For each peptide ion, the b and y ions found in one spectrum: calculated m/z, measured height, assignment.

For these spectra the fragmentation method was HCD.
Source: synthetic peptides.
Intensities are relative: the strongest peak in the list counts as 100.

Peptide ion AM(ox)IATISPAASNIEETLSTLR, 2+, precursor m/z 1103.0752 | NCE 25
175.119 3.83 (y1) / 219.080 20.29 (b2) / 288.203 3.29 (y2) /
332.164 33.89 (b3) / 389.251 5.04 (y3) / 403.201 28.74 (b4) /
476.283 9.72 (y4) / 504.249 30.32 (b5) / 617.333 25.49 (b6) /
690.414 6.11 (y6) / 704.365 21.77 (b7) / 751.396 7.67 (y14²⁺) /
794.912 3.74 (y15²⁺) / 801.417 1.82 (b8) / 819.457 3.84 (y7) /
872.455 3.27 (b9) / 901.978 1.61 (y17²⁺) / 937.497 2.97 (y18²⁺) /
943.492 3.97 (b10) / 948.500 9.42 (y8) / 994.039 2.87 (y19²⁺) /
1030.524 2.10 (b11) / 1061.584 1.84 (y9) / 1175.627 6.53 (y10) /
1257.651 2.21 (b13) / 1262.659 16.63 (y11) / 1333.696 10.41 (y12) /
1404.733 5.53 (y13) / 1501.786 100.00 (y14) / 1588.818 95.21 (y15) /
1701.902 13.90 (y16) / 1802.949 11.88 (y17) / 1873.987 2.60 (y18)

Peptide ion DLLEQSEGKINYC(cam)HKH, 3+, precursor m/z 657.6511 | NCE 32
156.077 100.00 (y1) / 229.118 78.91 (b2) / 284.172 9.20 (y2) /
342.202 21.47 (b3) / 421.231 7.36 (y3) / 471.245 6.86 (b4) /
486.229 1.87 (y7²⁺) / 578.788 11.46 (y9²⁺) / 581.261 8.37 (y4) /
643.309 9.15 (y10²⁺) / 686.825 34.30 (y11²⁺) / 744.325 7.90 (y5) /
750.854 22.75 (y12²⁺) / 815.376 48.49 (y13²⁺) / 815.378 48.49 (b7) /
858.368 15.77 (y6) / 871.918 31.10 (y14²⁺) / 908.438 3.03 (b15²⁺) /
971.452 6.90 (y7) / 1156.568 6.07 (y9) / 1285.611 2.57 (y10) /
1372.643 2.38 (y11)

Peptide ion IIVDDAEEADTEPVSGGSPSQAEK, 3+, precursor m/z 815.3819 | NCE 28
147.113 12.02 (y1) / 227.175 29.79 (b2) / 276.155 4.18 (y2) /
326.244 6.19 (b3) / 330.172 5.40 (y6²⁺) / 347.193 7.95 (y3) /
556.298 6.55 (b5) / 572.286 97.36 (y12²⁺) / 627.335 5.92 (b6) /
659.336 40.26 (y6) / 746.368 8.26 (y7) / 756.377 9.03 (b7) /
803.389 27.27 (y8) / 860.411 53.61 (y9) / 885.420 17.54 (b8) /
947.443 100.00 (y10) / 956.457 14.45 (b9) / 1046.511 10.60 (y11) /
1071.484 15.66 (b10) / 1143.564 55.57 (y12) / 1172.532 9.19 (b11) /
1301.574 9.11 (b12)

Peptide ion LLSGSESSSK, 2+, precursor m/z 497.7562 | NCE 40
147.113 86.18 (y1) / 227.175 23.22 (b2) / 234.145 51.51 (y2) /
321.177 25.22 (y3) / 408.209 36.18 (y4) / 537.251 11.69 (y5) /
624.284 6.51 (y6) / 681.305 15.76 (y7) / 768.337 100.00 (y8) /
881.421 16.75 (y9)

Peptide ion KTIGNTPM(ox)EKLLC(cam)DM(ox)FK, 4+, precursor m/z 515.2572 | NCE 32
147.113 38.21 (y1) / 230.150 11.47 (b2) / 294.181 25.18 (y2) /
308.177 28.07 (b6²⁺) / 343.234 18.78 (b3) / 358.641 11.33 (y5²⁺) /
400.255 23.36 (b4) / 415.183 3.46 (y6²⁺) / 441.217 20.80 (y3) /
481.894 100.00 (y11³⁺) / 514.298 49.46 (b5) / 535.772 7.28 (y8²⁺) /
556.244 25.38 (y4) / 600.294 13.82 (y9²⁺) / 615.332 30.63 (b11²⁺) /
615.346 30.63 (b6) / 673.811 47.91 (y10²⁺) / 716.274 55.77 (y5) /
722.338 98.76 (y11²⁺) / 829.358 28.05 (y6) / 942.442 18.40 (y7) /
988.477 2.73 (b9) / 1070.537 5.64 (y8) / 1199.580 6.37 (y9)

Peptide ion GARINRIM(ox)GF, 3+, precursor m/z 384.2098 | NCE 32
129.066 4.96 (b2) / 166.086 50.24 (y1) / 223.108 16.02 (y2) /
285.167 6.51 (b3) / 334.701 100.00 (b6²⁺) / 391.243 36.89 (b7²⁺) /
398.251 2.14 (b4) / 464.761 27.64 (b8²⁺) / 493.272 25.07 (b9²⁺) /
512.294 5.24 (b5) / 639.328 2.62 (y5) / 668.395 2.23 (b6) /
781.479 2.39 (b7)

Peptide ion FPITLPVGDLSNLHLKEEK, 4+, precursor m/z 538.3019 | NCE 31
147.113 5.22 (y1) / 245.128 2.70 (b2) / 276.155 7.00 (y2) /
358.213 2.06 (b3) / 392.222 1.20 (y6²⁺) / 404.231 1.79 (y10³⁺) /
405.198 3.91 (y3) / 442.574 0.45 (y11³⁺) / 448.764 1.35 (y7²⁺) /
459.260 6.19 (b4) / 461.581 1.20 (y12³⁺) / 505.785 3.75 (y8²⁺) /
526.954 14.31 (y14³⁺) / 533.293 6.10 (y4) / 549.301 25.59 (y9²⁺) /
572.344 58.64 (b5) / 605.843 24.32 (y10²⁺) / 646.377 5.58 (y5) /
663.357 11.72 (y11²⁺) / 669.397 9.59 (b6) / 691.867 100.00 (y12²⁺) /
741.402 14.75 (y13²⁺) / 768.465 1.67 (b7) / 783.436 7.16 (y6) /
789.928 5.80 (y14²⁺) / 846.470 0.56 (y15²⁺) / 896.520 2.10 (y7) /
896.994 0.47 (y16²⁺) / 940.514 2.68 (b9) / 1010.563 1.68 (y8) /
1097.595 3.07 (y9)

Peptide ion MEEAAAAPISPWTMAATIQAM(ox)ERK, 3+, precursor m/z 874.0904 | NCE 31
147.113 28.05 (y1) / 261.090 67.09 (b2) / 390.133 39.84 (b3) /
461.170 18.63 (b4) / 532.207 13.51 (b5) / 603.244 26.39 (b6) /
650.329 18.52 (y5) / 683.844 12.34 (y12²⁺) / 778.388 29.79 (y6) /
825.411 73.54 (y14²⁺) / 868.927 45.95 (y15²⁺) / 891.472 13.04 (y7) /
973.995 100.00 (y17²⁺) / 992.519 33.81 (y8) / 1009.514 33.79 (y18²⁺) /
1045.032 14.32 (y19²⁺) / 1063.556 28.61 (y9) / 1080.551 13.00 (y20²⁺) /
1134.594 33.59 (y10) / 1265.634 23.43 (y11) / 1366.682 26.07 (y12) /
1649.814 32.45 (y14)

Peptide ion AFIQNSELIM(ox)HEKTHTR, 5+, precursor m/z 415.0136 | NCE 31
175.119 37.43 (y1) / 207.116 13.12 (y3²⁺) / 219.113 76.46 (b2) /
257.640 9.34 (y4²⁺) / 276.167 21.44 (y2) / 303.495 7.29 (y7³⁺) /
321.688 6.65 (y5²⁺) / 332.197 24.93 (b3) / 352.507 10.62 (y8³⁺) /
386.209 11.37 (y6²⁺) / 390.201 28.52 (y9³⁺) / 413.226 36.13 (y3) /
427.896 38.48 (y10³⁺) / 454.738 100.00 (y7²⁺) / 460.255 7.65 (b4) /
470.910 2.51 (y11³⁺) / 499.921 3.46 (y12³⁺) / 514.273 51.32 (y4) /
528.256 92.48 (y8²⁺) / 574.298 10.10 (b5) / 584.798 63.72 (y9²⁺) /
641.340 39.38 (y10²⁺) / 642.368 57.52 (y5) / 661.330 3.67 (b6) /
667.339 3.06 (y16³⁺) / 705.862 4.54 (y11²⁺) / 771.411 44.95 (y6) /
908.470 22.30 (y7) / 1055.505 2.95 (y8)

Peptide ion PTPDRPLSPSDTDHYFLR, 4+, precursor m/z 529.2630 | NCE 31
175.119 6.06 (y1) / 199.108 17.68 (b2) / 284.145 0.45 (y6³⁺) /
284.148 0.45 (b5²⁺) / 288.203 1.84 (y2) / 368.200 16.16 (y5²⁺) /
417.532 0.76 (y10³⁺) / 425.714 4.54 (y6²⁺) / 435.271 9.46 (y3) /
476.238 9.93 (y7²⁺) / 533.751 3.75 (y8²⁺) / 568.622 8.34 (y14³⁺) /
577.267 1.38 (y9²⁺) / 582.288 1.38 (b11²⁺) / 598.335 19.64 (y4) /
606.964 2.28 (y15³⁺) / 625.794 8.89 (y10²⁺) / 639.315 100.00 (y16³⁺) /
647.311 0.57 (b17³⁺) / 669.310 3.00 (y11²⁺) / 672.997 19.30 (y17³⁺) /
735.394 9.78 (y5) / 774.378 2.32 (y13²⁺) / 850.421 5.95 (y6) /
852.429 0.85 (y14²⁺) / 909.942 1.26 (y15²⁺) / 951.468 3.28 (y7) /
1066.495 3.97 (y8) / 1153.527 1.96 (y9) / 1250.580 1.65 (y10)